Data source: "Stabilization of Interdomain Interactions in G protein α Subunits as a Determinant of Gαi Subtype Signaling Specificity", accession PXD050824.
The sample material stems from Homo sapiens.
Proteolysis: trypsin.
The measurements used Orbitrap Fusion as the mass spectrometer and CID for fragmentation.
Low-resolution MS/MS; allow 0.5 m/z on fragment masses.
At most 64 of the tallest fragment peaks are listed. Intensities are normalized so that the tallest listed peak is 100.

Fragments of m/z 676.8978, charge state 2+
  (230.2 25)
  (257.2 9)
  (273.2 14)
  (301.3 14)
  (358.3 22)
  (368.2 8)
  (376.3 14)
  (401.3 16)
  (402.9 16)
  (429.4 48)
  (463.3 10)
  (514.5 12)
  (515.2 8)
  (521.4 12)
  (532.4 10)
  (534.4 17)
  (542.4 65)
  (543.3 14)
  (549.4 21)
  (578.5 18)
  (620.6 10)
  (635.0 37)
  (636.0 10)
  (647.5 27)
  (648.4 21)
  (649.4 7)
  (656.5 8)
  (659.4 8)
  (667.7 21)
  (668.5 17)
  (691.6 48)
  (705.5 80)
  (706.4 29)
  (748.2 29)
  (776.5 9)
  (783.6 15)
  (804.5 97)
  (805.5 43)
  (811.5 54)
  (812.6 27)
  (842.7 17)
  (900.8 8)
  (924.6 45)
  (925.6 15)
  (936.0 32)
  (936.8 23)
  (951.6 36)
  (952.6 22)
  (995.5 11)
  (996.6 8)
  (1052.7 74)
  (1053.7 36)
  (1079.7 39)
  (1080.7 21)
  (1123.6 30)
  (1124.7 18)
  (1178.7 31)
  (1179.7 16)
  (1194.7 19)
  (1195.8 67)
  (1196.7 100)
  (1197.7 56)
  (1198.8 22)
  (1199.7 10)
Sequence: (tmt)-AGAIYVFQVR (0.99)
Modified residues: a TMT 6/10/11-plex tag on the N-terminus | Elemental formula: C61[13C]4H102N15[15N]O15 | Theoretical neutral mass: 1351.7815 Da | Bond coverage: 9 of 9 | Protein: Ephrin type-B receptor 2 (EPHB2, P29323) | Location: 500-509 | Taxon: Homo sapiens | Precursor neutral mass: 1351.781 Da | Residues the ladder does not order: none
Peak labels:
  (230.2 25) (?)
  (257.2 9) (?)
  (273.2 14) (a1)
  (301.3 14) (b1)
  (358.3 22) (b2)
  (368.2 8) (?)
  (376.3 14) (?)
  (401.3 16) (a3)
  (402.9 16) (?)
  (429.4 48) (b3)
  (463.3 10) (?)
  (514.5 12) (a4)
  (515.2 8) (?)
  (521.4 12) (?)
  (532.4 10) (y4-NH3)
  (534.4 17) (?)
  (542.4 65) (b4)
  (543.3 14) (b4 M+1)
  (549.4 21) (y4)
  (578.5 18) (?)
  (620.6 10) (?)
  (635.0 37) (?)
  (636.0 10) (?)
  (647.5 27) (?)
  (648.4 21) (y5)
  (649.4 7) (y5 M+1)
  (656.5 8) (?)
  (659.4 8) (?)
  (667.7 21) (?)
  (668.5 17) (?)
  (691.6 48) (?)
  (705.5 80) (b5)
  (706.4 29) (b5 M+1)
  (748.2 29) (?)
  (776.5 9) (a6)
  (783.6 15) (?)
  (804.5 97) (b6)
  (805.5 43) (b6 M+1)
  (811.5 54) (y6)
  (812.6 27) (y6 M+1)
  (842.7 17) (?)
  (900.8 8) (?)
  (924.6 45) (y7)
  (925.6 15) (y7 M+1)
  (936.0 32) (?)
  (936.8 23) (?)
  (951.6 36) (b7)
  (952.6 22) (b7 M+1)
  (995.5 11) (y8)
  (996.6 8) (y8 M+1)
  (1052.7 74) (y9)
  (1053.7 36) (y9 M+1)
  (1079.7 39) (b8)
  (1080.7 21) (b8 M+1)
  (1123.6 30) (?)
  (1124.7 18) (?)
  (1178.7 31) (b9)
  (1179.7 16) (b9 M+1)
  (1194.7 19) (?)
  (1195.8 67) (?)
  (1196.7 100) (?)
  (1197.7 56) (?)
  (1198.8 22) (?)
  (1199.7 10) (?)